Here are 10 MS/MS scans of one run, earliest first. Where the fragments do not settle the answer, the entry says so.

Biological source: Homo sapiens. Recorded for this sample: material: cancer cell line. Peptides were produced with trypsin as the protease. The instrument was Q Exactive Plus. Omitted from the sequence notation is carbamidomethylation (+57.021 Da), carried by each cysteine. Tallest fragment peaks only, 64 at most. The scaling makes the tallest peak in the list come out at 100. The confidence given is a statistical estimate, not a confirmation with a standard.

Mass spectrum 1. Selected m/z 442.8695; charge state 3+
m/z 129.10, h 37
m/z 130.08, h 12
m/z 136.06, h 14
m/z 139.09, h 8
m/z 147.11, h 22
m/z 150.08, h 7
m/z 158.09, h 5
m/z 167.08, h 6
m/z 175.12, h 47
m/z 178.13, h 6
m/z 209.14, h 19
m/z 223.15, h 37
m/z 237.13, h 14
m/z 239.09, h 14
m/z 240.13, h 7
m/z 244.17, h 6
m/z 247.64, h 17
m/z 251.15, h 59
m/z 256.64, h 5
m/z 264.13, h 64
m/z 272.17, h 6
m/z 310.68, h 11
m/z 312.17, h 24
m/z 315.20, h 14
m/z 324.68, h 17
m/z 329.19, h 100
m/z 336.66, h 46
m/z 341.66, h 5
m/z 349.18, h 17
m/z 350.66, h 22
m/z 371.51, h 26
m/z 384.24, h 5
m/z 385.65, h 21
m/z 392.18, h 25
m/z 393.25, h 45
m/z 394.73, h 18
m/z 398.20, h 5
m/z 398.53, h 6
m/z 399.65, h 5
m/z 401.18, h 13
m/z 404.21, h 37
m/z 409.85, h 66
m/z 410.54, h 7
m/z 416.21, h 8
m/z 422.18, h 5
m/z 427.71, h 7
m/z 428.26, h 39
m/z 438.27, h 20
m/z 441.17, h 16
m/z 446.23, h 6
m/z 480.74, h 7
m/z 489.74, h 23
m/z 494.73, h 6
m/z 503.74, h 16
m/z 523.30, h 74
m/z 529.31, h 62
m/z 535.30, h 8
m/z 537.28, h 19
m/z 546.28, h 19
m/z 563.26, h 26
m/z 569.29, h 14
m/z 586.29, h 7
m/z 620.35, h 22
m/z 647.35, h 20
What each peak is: y1-NH3 = 158.09, y1 = 175.12, a2 = 223.15, b2 = 251.15, y5-NH3++ = 256.64, y3-NH3 = 312.17, y6-H2O++ = 324.68, y3 = 329.19, b6-H3PO4++ = 350.66, b6++ = 399.65, b7-H3PO4++ = 401.18, y4 = 428.26, b7-H2O++ = 441.17, y8-H2O++ = 446.23, y9-H3PO4++ = 489.74, y5 = 529.31, y10-H3PO4++ = 546.28, b5-H3PO4 = 563.26
Assignment: HLS(+79.97)QDHTVPGR
How sure: 99%
Could also be: none

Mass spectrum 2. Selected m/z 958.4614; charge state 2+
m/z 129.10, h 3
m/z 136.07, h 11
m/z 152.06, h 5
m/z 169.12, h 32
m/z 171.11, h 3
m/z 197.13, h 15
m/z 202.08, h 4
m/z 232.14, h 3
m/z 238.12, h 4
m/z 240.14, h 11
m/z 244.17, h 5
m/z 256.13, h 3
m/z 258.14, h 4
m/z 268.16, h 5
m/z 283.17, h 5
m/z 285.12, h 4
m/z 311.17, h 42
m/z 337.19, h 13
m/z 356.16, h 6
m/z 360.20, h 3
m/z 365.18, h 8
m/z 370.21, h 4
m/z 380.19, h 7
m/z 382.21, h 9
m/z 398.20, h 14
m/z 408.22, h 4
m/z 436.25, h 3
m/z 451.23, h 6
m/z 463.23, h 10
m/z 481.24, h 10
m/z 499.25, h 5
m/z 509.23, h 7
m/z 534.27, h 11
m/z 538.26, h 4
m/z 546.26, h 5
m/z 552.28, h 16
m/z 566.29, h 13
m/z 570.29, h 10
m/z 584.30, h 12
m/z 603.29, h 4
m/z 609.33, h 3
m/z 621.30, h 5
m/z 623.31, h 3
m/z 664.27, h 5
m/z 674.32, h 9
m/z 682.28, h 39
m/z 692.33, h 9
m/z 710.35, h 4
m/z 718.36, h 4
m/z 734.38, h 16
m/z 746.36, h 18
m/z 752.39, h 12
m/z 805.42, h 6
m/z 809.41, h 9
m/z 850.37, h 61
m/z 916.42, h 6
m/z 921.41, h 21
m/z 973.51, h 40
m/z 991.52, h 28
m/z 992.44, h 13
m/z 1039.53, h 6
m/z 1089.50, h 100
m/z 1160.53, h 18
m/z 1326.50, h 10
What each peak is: y1-H2O = 129.10, int. PV = 197.13, int. NS = 202.08, int. SAP-H2O = 238.12, b3-H2O = 240.14, y2 = 244.17, int. SAP = 256.13, b3 = 258.14, int. APV = 268.16, int. PVN = 311.17, b4-H2O = 337.19, int. APVN = 382.21, int. PVNS = 398.20, int. PAAPA = 408.22, b5-H2O = 436.25, int. PVNST = 499.25, int. PVNSTA = 570.29, y6-H3PO4 = 584.30, y6-H2O = 664.27, y6 = 682.28, y8-H3PO4 = 752.39, b9-H2O = 809.41, y8 = 850.37, y9 = 921.41, y11-H3PO4 = 991.52, y10 = 992.44, y11 = 1089.50, y12 = 1160.53
Assignment: VSAPVNSTAPAAPAPSSS(+79.97)PK
How sure: 60%
Could also be: VSAPVNSTAPAAPAPSS(+79.97)SPK, probability 25%; VSAPVNSTAPAAPAPS(+79.97)SSPK, probability 5%

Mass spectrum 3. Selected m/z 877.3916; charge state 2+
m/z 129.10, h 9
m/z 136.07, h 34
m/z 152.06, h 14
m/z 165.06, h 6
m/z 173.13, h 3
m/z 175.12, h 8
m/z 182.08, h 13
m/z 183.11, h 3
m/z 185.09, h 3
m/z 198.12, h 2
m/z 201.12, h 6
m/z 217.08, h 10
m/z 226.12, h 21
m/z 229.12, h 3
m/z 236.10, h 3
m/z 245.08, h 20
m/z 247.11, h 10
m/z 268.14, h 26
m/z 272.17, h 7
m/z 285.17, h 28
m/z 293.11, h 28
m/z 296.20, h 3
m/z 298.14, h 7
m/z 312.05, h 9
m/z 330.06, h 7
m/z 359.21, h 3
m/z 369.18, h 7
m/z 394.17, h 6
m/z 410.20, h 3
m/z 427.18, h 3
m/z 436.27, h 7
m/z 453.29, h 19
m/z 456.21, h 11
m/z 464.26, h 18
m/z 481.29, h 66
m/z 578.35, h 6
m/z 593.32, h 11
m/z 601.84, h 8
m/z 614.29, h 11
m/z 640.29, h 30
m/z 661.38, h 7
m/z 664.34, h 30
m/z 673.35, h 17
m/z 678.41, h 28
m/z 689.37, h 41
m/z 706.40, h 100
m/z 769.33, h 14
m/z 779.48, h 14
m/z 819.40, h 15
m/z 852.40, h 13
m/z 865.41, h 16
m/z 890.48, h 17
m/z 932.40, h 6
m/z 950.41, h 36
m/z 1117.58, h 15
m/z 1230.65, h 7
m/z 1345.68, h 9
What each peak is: int. SL-CO = 173.13, y1 = 182.08, int. SL-H2O = 183.11, int. PS = 185.09, int. SL = 201.12, int. DE-CO = 217.08, int. LD = 229.12, int. DE = 245.08, b2-NH3 = 268.14, b2 = 285.17, y2-H2O = 293.11, int. PQPS = 410.20, a4 = 453.29, b4-NH3 = 464.26, b4 = 481.29, a6 = 678.41, b6-NH3 = 689.37, b6 = 706.40, b8 = 890.48, y9-H3PO4 = 950.41, b11-H3PO4 = 1117.58, b12-H3PO4 = 1230.65, b13-H3PO4 = 1345.68
Assignment: QRPVPQPSS(+79.97)ASLDEY
How sure: 55%
Could also be: QRPVPQPSSAS(+79.97)LDEY, probability 35%; QRPVPQPS(+79.97)SASLDEY, probability 10%

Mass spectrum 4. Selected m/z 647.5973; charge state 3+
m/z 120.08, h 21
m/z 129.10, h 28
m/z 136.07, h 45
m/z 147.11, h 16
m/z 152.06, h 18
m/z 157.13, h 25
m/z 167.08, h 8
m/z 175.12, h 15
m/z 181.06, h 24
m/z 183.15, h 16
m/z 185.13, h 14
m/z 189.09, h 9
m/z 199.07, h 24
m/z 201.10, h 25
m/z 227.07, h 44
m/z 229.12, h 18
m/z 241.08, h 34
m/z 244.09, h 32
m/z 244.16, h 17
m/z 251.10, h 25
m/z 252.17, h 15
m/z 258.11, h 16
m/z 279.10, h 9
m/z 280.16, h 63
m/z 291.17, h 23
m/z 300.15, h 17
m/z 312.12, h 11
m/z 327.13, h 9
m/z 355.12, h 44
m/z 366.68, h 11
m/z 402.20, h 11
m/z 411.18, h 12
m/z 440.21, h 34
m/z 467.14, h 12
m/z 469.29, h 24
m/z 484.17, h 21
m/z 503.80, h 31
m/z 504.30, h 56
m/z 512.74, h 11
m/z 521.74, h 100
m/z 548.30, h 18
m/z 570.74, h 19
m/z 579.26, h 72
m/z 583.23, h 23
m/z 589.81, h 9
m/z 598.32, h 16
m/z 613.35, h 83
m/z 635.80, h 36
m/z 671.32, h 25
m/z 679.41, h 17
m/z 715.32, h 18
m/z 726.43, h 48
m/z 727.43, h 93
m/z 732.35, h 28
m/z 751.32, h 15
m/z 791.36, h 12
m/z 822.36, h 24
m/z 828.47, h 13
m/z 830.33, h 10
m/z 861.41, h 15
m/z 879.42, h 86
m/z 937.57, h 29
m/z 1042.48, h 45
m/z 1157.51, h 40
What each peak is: imm F = 120.08, y1-H2O = 129.10, imm Y = 136.07, y1 = 147.11, int. AL-CO = 157.13, int. AL = 185.13, b2-H2O = 227.07, int. LD = 229.12, int. DQ = 244.09, int. DY-CO = 251.10, int. QE = 258.11, int. DY = 279.10, y3 = 291.17, int. ALD = 300.15, b3-H2O = 355.12, y7-H3PO4++ = 366.68, y4-H2O = 402.20, y8-H3PO4++ = 440.21, b4-H2O = 484.17, y9-H3PO4++ = 521.74, y5 = 548.30, y9++ = 570.74, y10-H3PO4++ = 579.26, y11-H3PO4++ = 635.80, y12-H3PO4++ = 671.32, y7-H3PO4 = 732.35, y7 = 830.33, y8-H3PO4 = 879.42, y9-H3PO4 = 1042.48, y10-H3PO4 = 1157.51
Assignment: EDQEALDYFS(+79.97)DKESGK
How sure: 99%
Could also be: none

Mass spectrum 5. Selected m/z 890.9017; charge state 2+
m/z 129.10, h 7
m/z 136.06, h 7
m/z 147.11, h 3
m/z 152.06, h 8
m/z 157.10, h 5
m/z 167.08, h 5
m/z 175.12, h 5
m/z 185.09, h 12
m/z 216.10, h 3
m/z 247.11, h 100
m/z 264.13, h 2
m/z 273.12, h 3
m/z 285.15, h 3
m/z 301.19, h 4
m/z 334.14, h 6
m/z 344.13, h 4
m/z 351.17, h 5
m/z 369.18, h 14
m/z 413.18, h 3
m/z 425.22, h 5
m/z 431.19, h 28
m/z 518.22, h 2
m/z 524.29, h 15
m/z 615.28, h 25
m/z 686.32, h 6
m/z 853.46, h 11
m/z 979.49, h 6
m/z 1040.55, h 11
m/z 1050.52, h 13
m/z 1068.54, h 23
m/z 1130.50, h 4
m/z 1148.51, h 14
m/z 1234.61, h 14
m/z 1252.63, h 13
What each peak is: int. PS-CO = 157.10, int. PS-H2O = 167.08, int. PS = 185.09, int. GSA = 216.10, y2 = 247.11, y3 = 334.14, int. PSPS = 369.18, y4-H2O = 413.18, b4-H3PO4 = 425.22, y4 = 431.19, y5 = 518.22, b5-H3PO4 = 524.29, y6 = 615.28, y7 = 686.32, b8-H3PO4 = 853.46, b11-H3PO4 = 1068.54, b11-H2O = 1148.51, b13-H3PO4 = 1252.63
Assignment: RAQS(+79.97)VSLEGSAPSPSPM
How sure: 95%
Could also be: none

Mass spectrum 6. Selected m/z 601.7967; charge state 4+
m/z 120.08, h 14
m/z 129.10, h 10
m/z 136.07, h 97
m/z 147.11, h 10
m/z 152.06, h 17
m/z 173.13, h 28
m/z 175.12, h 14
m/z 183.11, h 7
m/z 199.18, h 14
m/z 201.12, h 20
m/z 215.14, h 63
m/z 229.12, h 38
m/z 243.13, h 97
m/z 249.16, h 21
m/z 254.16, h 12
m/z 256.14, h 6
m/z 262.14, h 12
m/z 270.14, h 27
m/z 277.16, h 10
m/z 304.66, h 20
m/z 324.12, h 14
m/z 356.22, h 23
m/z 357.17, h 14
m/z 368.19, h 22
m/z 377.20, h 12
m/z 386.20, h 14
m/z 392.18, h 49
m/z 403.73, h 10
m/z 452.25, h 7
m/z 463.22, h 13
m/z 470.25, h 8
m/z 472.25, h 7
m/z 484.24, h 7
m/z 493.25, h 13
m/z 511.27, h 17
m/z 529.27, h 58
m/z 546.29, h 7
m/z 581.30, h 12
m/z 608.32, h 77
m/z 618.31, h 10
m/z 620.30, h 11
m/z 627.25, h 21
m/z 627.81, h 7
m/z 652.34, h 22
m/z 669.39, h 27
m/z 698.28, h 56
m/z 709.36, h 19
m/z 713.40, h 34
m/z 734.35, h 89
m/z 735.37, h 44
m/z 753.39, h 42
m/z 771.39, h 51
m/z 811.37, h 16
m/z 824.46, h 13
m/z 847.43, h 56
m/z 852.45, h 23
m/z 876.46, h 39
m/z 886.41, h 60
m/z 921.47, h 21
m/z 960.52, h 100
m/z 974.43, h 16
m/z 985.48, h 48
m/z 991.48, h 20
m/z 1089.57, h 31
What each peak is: imm Y = 136.07, y1 = 175.12, b2 = 254.16, y4++ = 256.14, y5++ = 304.66, b7-H2O++ = 368.19, b7++ = 377.20, y6++ = 386.20, b4 = 452.25, y8-H2O++ = 484.24, y8++ = 493.25, y4 = 511.27, b5 = 581.30, y5 = 608.32, y11-H3PO4++ = 627.81, b6 = 652.34, b7-H2O = 735.37, b7 = 753.39, y6 = 771.39, a8 = 824.46, b8 = 852.45, y7 = 886.41, b9-H2O = 921.47, y8 = 985.48
Assignment: PRPTEATVSLS(+79.97)SLVDYPHQAR
How sure: 60%
Could also be: PRPTEATVSLSS(+79.97)LVDYPHQAR, probability 25%; PRPTEATVS(+79.97)LSSLVDYPHQAR, probability 10%

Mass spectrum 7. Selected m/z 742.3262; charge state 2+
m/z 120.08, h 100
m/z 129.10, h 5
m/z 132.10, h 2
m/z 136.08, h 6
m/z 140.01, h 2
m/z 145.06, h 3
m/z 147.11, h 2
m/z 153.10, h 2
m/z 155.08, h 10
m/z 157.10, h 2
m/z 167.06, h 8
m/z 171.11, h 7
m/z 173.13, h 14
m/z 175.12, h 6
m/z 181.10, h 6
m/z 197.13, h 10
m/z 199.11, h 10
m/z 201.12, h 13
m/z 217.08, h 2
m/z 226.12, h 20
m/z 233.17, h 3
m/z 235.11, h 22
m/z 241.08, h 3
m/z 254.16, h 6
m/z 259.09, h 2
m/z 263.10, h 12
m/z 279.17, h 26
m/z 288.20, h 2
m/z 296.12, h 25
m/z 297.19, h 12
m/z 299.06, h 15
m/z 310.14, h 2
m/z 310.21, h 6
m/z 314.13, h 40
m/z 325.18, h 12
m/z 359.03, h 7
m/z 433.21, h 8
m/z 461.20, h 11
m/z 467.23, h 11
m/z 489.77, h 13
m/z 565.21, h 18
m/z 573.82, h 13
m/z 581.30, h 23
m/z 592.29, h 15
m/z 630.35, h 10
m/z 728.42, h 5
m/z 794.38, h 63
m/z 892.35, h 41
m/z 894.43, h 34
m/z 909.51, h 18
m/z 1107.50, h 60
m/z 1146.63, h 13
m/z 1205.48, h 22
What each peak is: imm F = 120.08, y1 = 132.10, b2 = 145.06, int. PT-CO = 171.11, int. PT-H2O = 181.10, int. PT = 199.11, int. TD = 217.08, int. DF-CO = 235.11, int. PR = 254.16, int. DF = 263.10, y2 = 279.17, int. PTD-H2O = 296.12, int. PTD = 314.13, int. PTDF = 461.20, b5-H3PO4 = 467.23, b5 = 565.21, int. PRPTE = 581.30, y5 = 592.29, b8-H3PO4 = 794.38, b8 = 892.35, b11-H3PO4 = 1107.50, b11 = 1205.48
Assignment: SGS(+79.97)PRPTEPTDFL
How sure: 75%
Could also be: S(+79.97)GSPRPTEPTDFL, probability 5%

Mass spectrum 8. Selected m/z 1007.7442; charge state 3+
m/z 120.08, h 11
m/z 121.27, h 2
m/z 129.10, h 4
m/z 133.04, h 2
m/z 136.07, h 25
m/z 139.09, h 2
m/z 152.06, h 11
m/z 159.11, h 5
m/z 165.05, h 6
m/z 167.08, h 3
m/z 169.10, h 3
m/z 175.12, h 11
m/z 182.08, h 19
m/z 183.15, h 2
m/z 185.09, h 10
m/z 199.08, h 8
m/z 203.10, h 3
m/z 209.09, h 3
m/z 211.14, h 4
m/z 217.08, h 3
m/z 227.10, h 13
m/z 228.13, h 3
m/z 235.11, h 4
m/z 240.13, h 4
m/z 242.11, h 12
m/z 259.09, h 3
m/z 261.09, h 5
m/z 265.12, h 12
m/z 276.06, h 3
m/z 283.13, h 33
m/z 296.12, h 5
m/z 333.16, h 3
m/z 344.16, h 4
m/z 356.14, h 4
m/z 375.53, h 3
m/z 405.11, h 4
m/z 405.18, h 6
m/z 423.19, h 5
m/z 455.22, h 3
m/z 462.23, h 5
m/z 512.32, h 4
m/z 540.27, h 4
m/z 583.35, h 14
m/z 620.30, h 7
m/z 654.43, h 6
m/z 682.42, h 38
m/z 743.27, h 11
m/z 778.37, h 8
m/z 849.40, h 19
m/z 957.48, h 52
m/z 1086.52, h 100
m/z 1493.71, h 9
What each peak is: imm C(cam) = 133.04, y1 = 182.08, int. TT-H2O = 185.09, int. TT = 203.10, int. EP-H2O = 209.09, int. EP = 227.10, int. EE = 259.09, int. EM = 261.09, y2-H2O = 265.12, int. CD = 276.06, y2 = 283.13, int. EPE = 356.14, int. CDE = 405.11, y4-H2O = 423.19, b4 = 512.32, y5 = 540.27, b5 = 583.35, a6 = 654.43, b6 = 682.42, int. PEEEEE = 743.27, b8 = 957.48, b9 = 1086.52
Assignment: RLELAVCDEPS(+79.97)EPEEEEEMEVGTTY
How sure: 90%
Could also be: none

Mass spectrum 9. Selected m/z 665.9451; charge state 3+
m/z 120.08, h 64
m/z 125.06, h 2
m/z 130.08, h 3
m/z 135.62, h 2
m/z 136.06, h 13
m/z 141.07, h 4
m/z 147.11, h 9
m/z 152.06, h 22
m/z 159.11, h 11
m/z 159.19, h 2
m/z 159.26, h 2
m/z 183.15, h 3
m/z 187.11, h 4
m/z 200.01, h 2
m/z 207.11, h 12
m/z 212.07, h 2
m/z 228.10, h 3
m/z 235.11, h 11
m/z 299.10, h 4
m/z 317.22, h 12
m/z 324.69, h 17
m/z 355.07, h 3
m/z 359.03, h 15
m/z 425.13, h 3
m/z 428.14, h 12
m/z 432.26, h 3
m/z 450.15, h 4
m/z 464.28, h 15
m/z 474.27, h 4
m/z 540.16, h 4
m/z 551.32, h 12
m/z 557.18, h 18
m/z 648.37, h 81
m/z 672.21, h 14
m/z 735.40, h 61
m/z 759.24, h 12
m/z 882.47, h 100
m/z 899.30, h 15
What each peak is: imm F = 120.08, y1-NH3 = 130.08, y1 = 147.11, y3++ = 159.11, int. SV = 187.11, int. FS-CO = 207.11, int. FS = 235.11, b3-H3PO4 = 299.10, y3 = 317.22, y6++ = 324.69, b4-H3PO4 = 428.14, y4 = 464.28, y5 = 551.32, b5-H3PO4 = 557.18, y6 = 648.37, b6-H3PO4 = 672.21, y7 = 735.40, b7-H3PO4 = 759.24, y8 = 882.47
Assignment: DS(+79.97)NEEDSASVFSPSFGLK
How sure: 95%
Could also be: none

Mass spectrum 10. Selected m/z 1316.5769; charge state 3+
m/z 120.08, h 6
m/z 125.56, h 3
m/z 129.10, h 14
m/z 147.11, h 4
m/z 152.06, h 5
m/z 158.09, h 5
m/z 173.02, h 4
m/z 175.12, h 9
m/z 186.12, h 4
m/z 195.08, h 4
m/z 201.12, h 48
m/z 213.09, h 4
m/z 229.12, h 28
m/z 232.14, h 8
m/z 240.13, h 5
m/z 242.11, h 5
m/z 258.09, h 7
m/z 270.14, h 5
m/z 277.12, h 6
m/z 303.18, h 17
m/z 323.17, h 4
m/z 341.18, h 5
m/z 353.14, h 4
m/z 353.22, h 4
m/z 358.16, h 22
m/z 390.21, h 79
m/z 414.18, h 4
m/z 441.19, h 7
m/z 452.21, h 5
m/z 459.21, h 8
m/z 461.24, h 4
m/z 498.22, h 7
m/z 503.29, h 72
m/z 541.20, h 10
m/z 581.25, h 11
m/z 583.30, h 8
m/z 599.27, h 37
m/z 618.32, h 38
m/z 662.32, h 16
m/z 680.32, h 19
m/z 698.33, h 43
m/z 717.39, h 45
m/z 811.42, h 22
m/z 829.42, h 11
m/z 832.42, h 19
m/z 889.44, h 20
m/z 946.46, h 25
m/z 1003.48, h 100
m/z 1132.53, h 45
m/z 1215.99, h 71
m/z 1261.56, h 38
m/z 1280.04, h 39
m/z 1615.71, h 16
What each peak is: imm F = 120.08, y1-NH3 = 158.09, y1 = 175.12, a2 = 201.12, b2 = 229.12, y2 = 232.14, int. PC = 258.09, int. FE = 277.12, y3 = 303.18, b3 = 358.16, y4 = 390.21, b4-H2O = 441.19, b4 = 459.21, int. FEIA = 461.24, b5-H2O = 498.22, y5 = 503.29, b6-H2O = 599.27, y6 = 618.32, b7-H2O = 698.33, y7 = 717.39, b8-H2O = 811.42, b8 = 829.42, y8 = 832.42, y9 = 889.44, y10 = 946.46, y11 = 1003.48, y12 = 1132.53, y13 = 1261.56
Assignment: DLETGTVLFEIAKPCVS(+79.97)DQEEDEEEGGGDVDISAGR selected as M+1
How sure: 60%
Could also be: DLETGT(+79.97)VLFEIAKPCVSDQEEDEEEGGGDVDISAGR selected as M+1, probability 30%